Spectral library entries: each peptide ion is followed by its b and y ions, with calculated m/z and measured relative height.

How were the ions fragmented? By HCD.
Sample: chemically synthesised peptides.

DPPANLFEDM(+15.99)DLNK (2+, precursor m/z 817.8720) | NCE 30
147.113 60 y1
213.087 66 b2
261.156 34 y2
310.140 56 b3
374.240 18 y3
381.177 41 b4
489.267 15 y4
495.220 16 b5
608.304 55 b6
636.302 15 y5
711.832 48 y12++
751.329 27 y6
755.372 12 b7
760.359 100 y13++
880.372 38 y7
1027.440 92 y8
1140.524 40 y9
1254.567 32 y10
1325.604 21 y11
1422.657 41 y12

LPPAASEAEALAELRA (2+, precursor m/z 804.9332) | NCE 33
211.144 17 b2
246.156 1 y2
308.197 3 b3
359.240 9 y3
379.234 3 b4
450.271 4 b5
488.283 2 y4
537.303 1 b6
559.320 4 y5
666.346 1 b7
672.404 3 y6
699.865 11 y14++
737.383 1 b8
743.441 7 y7
748.391 100 y15++
760.409 1 b15++
866.425 1 b9
872.484 5 y8
937.463 1 b10
943.521 8 y9
1050.547 1 b11
1072.563 4 y10
1159.595 11 y11
1230.632 8 y12
1250.626 1 b13
1301.670 5 y13
1398.722 42 y14
1495.775 1 y15

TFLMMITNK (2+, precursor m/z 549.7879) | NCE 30
147.113 4 y1
249.123 69 b2
261.156 13 y2
362.203 45 y3
362.207 45 b3
425.730 1 y7++
475.287 17 y4
493.248 4 b4
606.328 36 y5
624.288 1 b5
737.368 64 y6
737.372 64 b6
850.453 100 y7
997.521 4 y8

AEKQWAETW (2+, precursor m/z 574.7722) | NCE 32
201.087 29 b2
205.097 100 y1
306.145 62 y2
329.182 7 b3
457.241 21 b4
643.320 23 b5
714.357 9 b6
843.400 12 b7
944.447 5 b8
948.457 7 y7

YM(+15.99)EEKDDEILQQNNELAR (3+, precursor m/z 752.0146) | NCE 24
175.119 17 y1
246.156 19 y2
311.106 12 b2
358.688 3 y6++
359.240 12 y3
422.717 9 y7++
440.149 5 b3
464.174 4 b7++
486.746 26 y8++
488.283 12 y4
528.695 32 b8++
543.289 20 y9++
569.191 7 b4
585.237 41 b9++
602.326 25 y5
641.779 23 b10++
697.286 8 b5
705.808 29 b11++
716.369 76 y6
769.838 11 b12++
826.859 5 b13++
843.426 4 y14++
844.427 100 y7
948.402 5 b15++
972.469 98 y16++
972.486 98 y8
1045.987 4 y17++
1056.383 57 b8
1085.570 28 y9
1169.467 78 b9
1282.551 33 b10
1410.609 6 b11